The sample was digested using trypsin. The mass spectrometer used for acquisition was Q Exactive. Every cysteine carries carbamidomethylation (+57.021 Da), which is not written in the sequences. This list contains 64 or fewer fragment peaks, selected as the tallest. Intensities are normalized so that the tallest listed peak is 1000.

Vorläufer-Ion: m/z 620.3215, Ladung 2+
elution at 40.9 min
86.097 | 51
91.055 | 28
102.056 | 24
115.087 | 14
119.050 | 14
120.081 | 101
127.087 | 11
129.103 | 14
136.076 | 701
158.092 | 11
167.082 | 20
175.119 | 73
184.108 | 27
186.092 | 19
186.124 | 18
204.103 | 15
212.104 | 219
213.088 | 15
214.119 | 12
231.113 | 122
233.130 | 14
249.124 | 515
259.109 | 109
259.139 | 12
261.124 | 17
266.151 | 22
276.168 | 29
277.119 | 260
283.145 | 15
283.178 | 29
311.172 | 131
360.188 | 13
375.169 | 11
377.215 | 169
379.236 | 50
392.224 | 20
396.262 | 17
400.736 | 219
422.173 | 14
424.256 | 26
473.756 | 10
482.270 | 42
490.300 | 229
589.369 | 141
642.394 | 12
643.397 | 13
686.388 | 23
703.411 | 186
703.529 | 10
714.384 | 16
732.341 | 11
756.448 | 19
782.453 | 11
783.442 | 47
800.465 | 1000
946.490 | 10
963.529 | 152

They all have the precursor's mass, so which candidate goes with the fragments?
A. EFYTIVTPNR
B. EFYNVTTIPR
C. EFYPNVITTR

Best fit: C
Matching the b and y ions to the spectrum gives 6 for A, 6 for B and 11 for C.

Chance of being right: 0.99
Fragment assignments:
86.097	immonium L/I
102.056	a1
120.081	immonium F
136.076	immonium Y
158.092	y1-NH3
175.119	y1
184.108	PN-CO internal
186.124	NV-CO internal
212.104	PN internal
214.119	NV internal
233.130	YP-CO internal
249.124	a2
259.109	b2-H2O
259.139	y2-NH3
261.124	YP internal
276.168	y2
277.119	b2
311.172	PNV internal
360.188	y3-NH3
375.169	YPN internal
377.215	y3
392.224	y7-NH3^2
400.736	y7^2
422.173	b3-H2O
424.256	PNVI internal
473.756	y8-NH3^2
482.270	y8^2
490.300	y4
589.369	y5
686.388	y6-NH3
703.411	y6
732.341	b6-H2O
782.453	y7-H2O
783.442	y7-NH3
800.465	y7
963.529	y8